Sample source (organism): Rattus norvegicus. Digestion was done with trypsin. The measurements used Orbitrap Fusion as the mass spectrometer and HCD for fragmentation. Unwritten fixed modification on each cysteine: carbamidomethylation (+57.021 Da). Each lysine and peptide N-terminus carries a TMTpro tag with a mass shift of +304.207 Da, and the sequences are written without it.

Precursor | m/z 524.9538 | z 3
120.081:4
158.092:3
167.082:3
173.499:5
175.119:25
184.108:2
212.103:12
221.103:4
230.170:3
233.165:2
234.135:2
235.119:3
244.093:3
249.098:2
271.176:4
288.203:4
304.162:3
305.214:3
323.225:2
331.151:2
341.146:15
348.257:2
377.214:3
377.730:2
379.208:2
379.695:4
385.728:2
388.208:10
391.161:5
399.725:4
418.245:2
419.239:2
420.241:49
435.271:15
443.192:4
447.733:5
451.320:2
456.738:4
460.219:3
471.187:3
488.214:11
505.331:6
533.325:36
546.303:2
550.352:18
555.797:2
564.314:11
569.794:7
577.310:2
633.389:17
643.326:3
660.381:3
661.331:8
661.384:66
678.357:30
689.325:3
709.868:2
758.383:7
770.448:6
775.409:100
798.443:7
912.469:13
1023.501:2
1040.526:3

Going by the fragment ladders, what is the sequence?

The precursor ion at m/z 524.9538 carries charge 3+, so its neutral mass is 1571.840 Da.

Starting from water plus a proton (19.018), the y series reads from the C-terminus:
y1 175.119: +156.101 = R
y2 288.203: +113.084 = L/I
y3 435.271: +147.068 = F
y4 564.314: +129.043 = E
y5 678.357: +114.043 = N
y6 775.409: +97.052 = P
y7 912.469: +137.060 = H
y8 1040.526: +128.057 = Q
Final y -> MH+: 532.32 = a gap consistent with D + L/I, or E + V, after taking off the terminal +304.21

b ions in order from the N-terminus, measured from a proton (1.007):
b1 420.241: +419.234 = D with the terminal +304.21
b2 533.325: +113.084 = L/I
b3 661.384: +128.059 = Q
b4 798.443: +137.059 = H

With a calculated mass of 1571.838 Da, DLQHPNEFIR is the matched peptide. The steps do not tell L from I, so the letters chosen there are not shown by the ladders.

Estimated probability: 0.99
Annotation: immonium F = 120.081; y1-NH3 = 158.092; y1 = 175.119; PN-CO internal = 184.108; PN internal = 212.103; HP internal = 235.119; NE internal = 244.093; y2-NH3 = 271.176; y2 = 288.203; cleaved tag = 305.214; PNE internal = 341.146; LQH internal = 379.208; y6-NH3 2+ = 379.695; y6 2+ = 388.208; NEF internal = 391.161; b4 2+ = 399.725; y3-NH3 = 418.245; b1 = 420.241; y3 = 435.271; y7-H2O 2+ = 447.733; y7 2+ = 456.738; PNEF internal = 488.214; a2 = 505.331; b2 = 533.325; y4-H2O = 546.303; y4 = 564.314; b7 2+ = 569.794; y9 2+ = 577.310; a3 = 633.389; b8 2+ = 643.326; y5-NH3 = 661.331; b3 = 661.384; y5 = 678.357; y6-NH3 = 758.383; a4 = 770.448; y6 = 775.409; b4 = 798.443; y7 = 912.469; y8-NH3 = 1023.501; y8 = 1040.526